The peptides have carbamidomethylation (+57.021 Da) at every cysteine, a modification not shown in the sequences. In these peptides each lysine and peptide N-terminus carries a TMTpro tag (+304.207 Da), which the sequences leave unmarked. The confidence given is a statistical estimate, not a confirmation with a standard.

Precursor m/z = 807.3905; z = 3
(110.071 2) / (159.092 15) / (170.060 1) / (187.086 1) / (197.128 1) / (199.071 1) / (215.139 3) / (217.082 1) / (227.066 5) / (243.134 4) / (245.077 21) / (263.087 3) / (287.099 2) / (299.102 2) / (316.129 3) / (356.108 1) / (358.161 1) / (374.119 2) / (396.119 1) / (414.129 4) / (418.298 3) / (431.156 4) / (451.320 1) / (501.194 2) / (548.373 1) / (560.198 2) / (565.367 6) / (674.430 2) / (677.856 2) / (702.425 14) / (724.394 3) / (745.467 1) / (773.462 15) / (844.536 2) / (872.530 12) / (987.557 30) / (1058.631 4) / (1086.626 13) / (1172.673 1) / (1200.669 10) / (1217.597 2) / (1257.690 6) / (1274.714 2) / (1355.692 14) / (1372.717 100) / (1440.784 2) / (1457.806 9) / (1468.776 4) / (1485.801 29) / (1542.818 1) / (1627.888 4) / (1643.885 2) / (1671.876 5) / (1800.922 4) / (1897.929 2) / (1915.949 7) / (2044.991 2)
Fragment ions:
263.087 y2 +ED
418.298 b1 +L
565.367 b2 +F
702.425 b3 +H
773.462 b4 +A
872.530 b5 +V
987.557 b6 +D
1086.626 b7 +V
1200.669 b8 +N
1257.690 b9 +G
1372.717 b10 +D
1485.801 b11 +I
1671.876 b12 +W
1800.922 b13 +E
1915.949 b14 +D
2044.991 b15 +E
245.077 y2-H2O
358.161 y3-H2O
1355.692 b10-NH3
677.856 b10-H2O 2+
1468.776 b11-NH3
1897.929 b14-H2O
674.430 a3
745.467 a4
844.536 a5
1058.631 a7
1172.673 a8
1457.806 a11
1643.885 a12
215.139 int EI-CO
243.134 int EI
287.099 int NGD
316.129 int WE
356.108 int EDE-H2O
374.119 int EDE
431.156 int WED
560.198 int WEDE
110.071 imm(H)
159.092 imm(W)
Possible identities:
* LFHAVDVNGDIWEDEIED (99%)
Modified residues: only the fixed ones
Elemental formula: C102[13C]7H159N23[15N]2O37
Theoretical neutral mass: 2419.1504 Da
Precursor mass error: -0.3 ppm
Matched intensity: 91%
Bonds covered: 16 of 17
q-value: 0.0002
Measured neutral mass: 2419.150 Da
Residues the ladder does not order: E17-D18

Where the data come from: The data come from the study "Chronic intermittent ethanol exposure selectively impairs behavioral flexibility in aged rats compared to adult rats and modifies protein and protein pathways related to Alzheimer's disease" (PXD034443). Origin (species): Rattus norvegicus. Experimental condition: material: hippocampus; time: young adult (8 weeks old at start); tmt mix: ethanol gavage and water gavage rats; fraction: 17. The protease used was trypsin. Acquisition was done on Q Exactive HF.